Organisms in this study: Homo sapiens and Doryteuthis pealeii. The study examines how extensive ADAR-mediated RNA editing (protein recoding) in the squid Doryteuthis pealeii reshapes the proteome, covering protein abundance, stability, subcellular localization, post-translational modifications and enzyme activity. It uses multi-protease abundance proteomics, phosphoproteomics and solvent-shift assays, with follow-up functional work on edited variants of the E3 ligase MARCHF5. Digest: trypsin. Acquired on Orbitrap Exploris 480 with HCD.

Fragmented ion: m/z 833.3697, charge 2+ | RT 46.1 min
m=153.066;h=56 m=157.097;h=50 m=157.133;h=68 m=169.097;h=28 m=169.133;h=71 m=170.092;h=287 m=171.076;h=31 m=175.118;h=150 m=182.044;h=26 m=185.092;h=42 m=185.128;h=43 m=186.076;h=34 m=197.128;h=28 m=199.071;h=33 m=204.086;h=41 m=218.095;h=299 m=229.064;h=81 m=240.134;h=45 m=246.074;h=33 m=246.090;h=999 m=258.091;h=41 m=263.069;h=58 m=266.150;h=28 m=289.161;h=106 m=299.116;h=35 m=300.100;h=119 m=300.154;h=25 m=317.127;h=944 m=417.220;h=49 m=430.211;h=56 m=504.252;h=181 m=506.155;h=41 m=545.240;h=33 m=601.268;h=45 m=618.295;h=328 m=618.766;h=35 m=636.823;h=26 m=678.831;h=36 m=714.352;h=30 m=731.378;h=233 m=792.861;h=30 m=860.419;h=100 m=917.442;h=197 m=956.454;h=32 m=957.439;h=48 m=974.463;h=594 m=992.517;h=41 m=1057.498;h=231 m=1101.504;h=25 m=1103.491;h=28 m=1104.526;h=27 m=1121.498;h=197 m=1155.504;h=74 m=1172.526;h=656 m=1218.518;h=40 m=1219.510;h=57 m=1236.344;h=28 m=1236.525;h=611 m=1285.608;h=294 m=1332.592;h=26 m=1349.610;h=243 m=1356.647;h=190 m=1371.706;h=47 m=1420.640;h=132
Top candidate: NMAIDM[+15.9949]GNEIGSQNR
Probability: 99%
Mass error: +0.1 ppm; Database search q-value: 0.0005; From protein: Synaptosomal-associated protein (Q8T3S4); Position in protein: 169-183; Order taken from the database: N1-M2, N8-G11
Peak assignments: b2 246.090 | b3 317.127 | y11-CH4SO 1172.526 | y11 1236.525 | y9 974.463 | a2 218.095 | y12-CH4SO 1285.608 | y12 1349.610 | y10-CH4SO 1057.498 | y8 917.442 | y10 1121.498 | y13-CH4SO 1356.647 | y4 504.252 | y1 175.118 | y13 1420.640 | b3-NH3 300.100 | y2 289.161 | b2-NH3 229.064 | int. AI-CO 157.133 | int. DM[+15.9949] 263.069 | b4 430.211 | y3 417.220 | y9-NH3 957.439 | int. AI 185.128 | y11-H2O 1218.518 | b3-H2O 299.116 | y11++ 618.766 | b5 545.240 | y9-H2O 956.454 | y10-H2O 1103.491 | y12-NH3 1332.592 | int. AID 300.154